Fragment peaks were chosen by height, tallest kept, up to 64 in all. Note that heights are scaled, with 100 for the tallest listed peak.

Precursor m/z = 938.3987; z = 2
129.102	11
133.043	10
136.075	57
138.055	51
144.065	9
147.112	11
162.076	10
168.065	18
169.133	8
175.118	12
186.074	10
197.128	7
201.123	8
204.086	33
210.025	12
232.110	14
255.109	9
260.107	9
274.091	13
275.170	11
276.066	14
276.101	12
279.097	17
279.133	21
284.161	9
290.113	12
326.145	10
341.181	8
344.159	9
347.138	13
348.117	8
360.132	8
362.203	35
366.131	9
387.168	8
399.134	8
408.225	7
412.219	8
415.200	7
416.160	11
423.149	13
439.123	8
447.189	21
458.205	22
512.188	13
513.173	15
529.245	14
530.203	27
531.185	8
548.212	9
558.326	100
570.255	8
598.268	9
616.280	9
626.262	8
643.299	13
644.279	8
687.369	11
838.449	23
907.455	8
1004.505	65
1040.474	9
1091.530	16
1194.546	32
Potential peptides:
- SYDC[+57.0215]VC[+57.0215]SPGYEPVSGAK, probability 0.99
Mods: carbamidomethylation on C4 and carbamidomethylation on C6
Calculated monoisotopic mass: 1874.7815 Da
Matched intensity: 41%
Bonds covered: 9 of 16
Specificity: one end was not made by the enzyme
Stretches of unproven order: S1-D3, C4-C6, G9-Y10, P12-V13, G15-A16
What each peak is: y6 at 558.33 | y10 at 1004.51 | Imm-Y at 136.08 | y4 at 362.20 | int PGYE at 447.19 | y11 at 1091.53 | int VC[+57.0215]S at 347.14 | y3 at 275.17 | y1-H2O at 129.10 | y7 at 687.37 | y1 at 147.11 | Imm-C(cam) at 133.04 | b3 at 366.13 | int PVS at 284.16 | y2-NH3 at 201.12 | int PVSGA at 412.22 | int PVSG at 341.18 | y9 at 907.46 | b3-H2O at 348.12

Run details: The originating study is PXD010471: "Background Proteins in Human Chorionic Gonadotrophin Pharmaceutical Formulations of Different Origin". The origin of the sample is Homo sapiens. Cleavage enzyme: trypsin. MS/MS on Q Exactive, fragmentation by HCD.